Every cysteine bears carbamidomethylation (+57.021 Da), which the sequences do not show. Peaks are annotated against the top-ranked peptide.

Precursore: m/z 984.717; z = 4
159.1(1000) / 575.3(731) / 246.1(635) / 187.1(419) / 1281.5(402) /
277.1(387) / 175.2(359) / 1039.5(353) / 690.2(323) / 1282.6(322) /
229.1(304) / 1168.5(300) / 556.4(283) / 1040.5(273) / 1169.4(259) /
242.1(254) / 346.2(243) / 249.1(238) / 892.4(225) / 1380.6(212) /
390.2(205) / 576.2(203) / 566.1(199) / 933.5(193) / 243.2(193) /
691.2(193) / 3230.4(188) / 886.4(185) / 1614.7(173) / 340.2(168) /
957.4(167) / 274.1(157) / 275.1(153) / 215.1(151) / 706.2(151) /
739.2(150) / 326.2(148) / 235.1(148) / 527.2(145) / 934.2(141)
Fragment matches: 175.2 y1+ | 246.1 y2+ | 575.3 y5+ | 690.2 y6+ | 892.4 y8+ | 1039.5 y9+ | 1168.5 y10+ | 1281.5 y11+ | 1380.6 y12+ | 187.1 b2+ | 933.5 b8+ | 229.1 y2-NH3+ | 1614.7 b27-H2O++ | 159.1 a2+ | 1040.5 y9+ iso1 | 1169.4 y10+ iso1 | 1282.6 y11+ iso1
Ranked matches:
1) SVFELTQQHHHDHLICLDCGKVIEFSDDSIEAR (confidence 0.90)
Calculated mass: 3934.8367 Da; Intensity explained: 59%; Bonds covered: 11 of 32; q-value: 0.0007; Protein: Ferric uptake regulation protein (fur, P0A9B1); Protein positions: 78-110; Species: Escherichia coli

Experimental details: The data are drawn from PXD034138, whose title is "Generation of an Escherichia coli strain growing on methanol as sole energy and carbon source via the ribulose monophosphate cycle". The sample derives from Escherichia coli. Experimental condition: material: cells. Proteins were subjected to digestion with trypsin. The instrument in this experiment was Orbitrap Fusion Lumos. Fragment tolerance: 0.5 m/z.